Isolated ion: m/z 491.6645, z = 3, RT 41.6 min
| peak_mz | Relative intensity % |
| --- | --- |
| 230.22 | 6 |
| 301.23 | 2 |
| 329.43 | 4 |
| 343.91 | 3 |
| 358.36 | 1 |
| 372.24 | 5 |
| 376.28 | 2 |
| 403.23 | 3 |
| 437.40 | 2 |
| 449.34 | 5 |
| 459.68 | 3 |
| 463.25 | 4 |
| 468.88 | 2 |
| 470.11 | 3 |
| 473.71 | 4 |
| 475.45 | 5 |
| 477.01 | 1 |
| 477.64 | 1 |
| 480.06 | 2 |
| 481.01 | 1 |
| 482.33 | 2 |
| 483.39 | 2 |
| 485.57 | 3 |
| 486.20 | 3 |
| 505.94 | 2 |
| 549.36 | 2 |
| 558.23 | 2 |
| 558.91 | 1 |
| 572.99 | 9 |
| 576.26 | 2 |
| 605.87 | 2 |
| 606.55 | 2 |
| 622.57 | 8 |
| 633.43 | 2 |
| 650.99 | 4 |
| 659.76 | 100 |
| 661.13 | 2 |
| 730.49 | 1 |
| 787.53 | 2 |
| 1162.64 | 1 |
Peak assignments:
572.99  y7^2
449.34  b5^2
372.24  b3^2
463.25  y2
329.43  b1
343.91  b2^2
376.28  y1
787.53  y6
633.43  y4
730.49  y5
What it could be:
  [+229.1629]-VK[+229.1629]GPGISK[+229.1629], 99%
PTMs: a TMT 6/10/11-plex tag on the N-terminus, a TMT 6/10/11-plex tag on K2 and a TMT 6/10/11-plex tag on K8; Theoretical neutral mass: 1471.9695 Da; Intensity explained: 18%; Cleavages seen: 7 of 7; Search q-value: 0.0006; Protein match: Ectonucleoside triphosphate diphosphohydrolase 1 (ENTPD1, P49961); Location: 86-93; Measured neutral mass: 1471.972 Da

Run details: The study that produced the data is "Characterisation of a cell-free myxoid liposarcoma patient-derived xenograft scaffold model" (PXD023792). Biological source: Homo sapiens. The study builds a cell-free 3D model of myxoid liposarcoma by decellularising patient-derived xenograft tumours grown in nude mice. Mass spectrometry characterised the protein composition of the scaffolds (four replicates), which were then repopulated with sarcoma cells with or without FUS::DDIT3 expression and studied by RNA sequencing. The protease used was trypsin. Measured on Orbitrap Fusion (CID). Fragment m/z values are accurate only to about 0.5.